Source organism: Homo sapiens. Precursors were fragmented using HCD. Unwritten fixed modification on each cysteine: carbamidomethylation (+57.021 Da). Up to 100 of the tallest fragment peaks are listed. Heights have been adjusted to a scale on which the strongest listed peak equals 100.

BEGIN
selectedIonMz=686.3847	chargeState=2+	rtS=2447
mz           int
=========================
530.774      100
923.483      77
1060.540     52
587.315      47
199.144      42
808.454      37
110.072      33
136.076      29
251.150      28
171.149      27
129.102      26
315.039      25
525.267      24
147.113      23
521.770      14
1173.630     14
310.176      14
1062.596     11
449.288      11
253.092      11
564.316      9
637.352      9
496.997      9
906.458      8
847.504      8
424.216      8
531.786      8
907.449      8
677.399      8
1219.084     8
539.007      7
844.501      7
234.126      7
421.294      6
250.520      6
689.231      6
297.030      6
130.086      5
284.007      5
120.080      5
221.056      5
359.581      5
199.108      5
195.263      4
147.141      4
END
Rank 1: VVIHN(deam)GIITNYK
Posterior probability: 99%
Not ruled out: none close
Cleavages seen: 8 of 11 | Neutral mass: 1370.755 Da
Assignments: 110.072 -> immonium H | 129.102 -> y1-H2O | 130.086 -> y1-NH3 | 136.076 -> immonium Y | 147.113 -> y1 | 171.149 -> a2 | 199.144 -> b2 | 251.150 -> IH internal | 253.092 -> HN(deam) internal | 310.176 -> y2 | 421.294 -> a4 | 424.216 -> y3 | 449.288 -> b4 | 521.770 -> y9-H2O 2+ | 525.267 -> y4 | 530.774 -> y9 2+ | 564.316 -> b5 | 587.315 -> y10 2+ | 808.454 -> y7 | 847.504 -> b8 | 906.458 -> y8-NH3 | 923.483 -> y8 | 1060.540 -> y9 | 1062.596 -> b10 | 1173.630 -> y10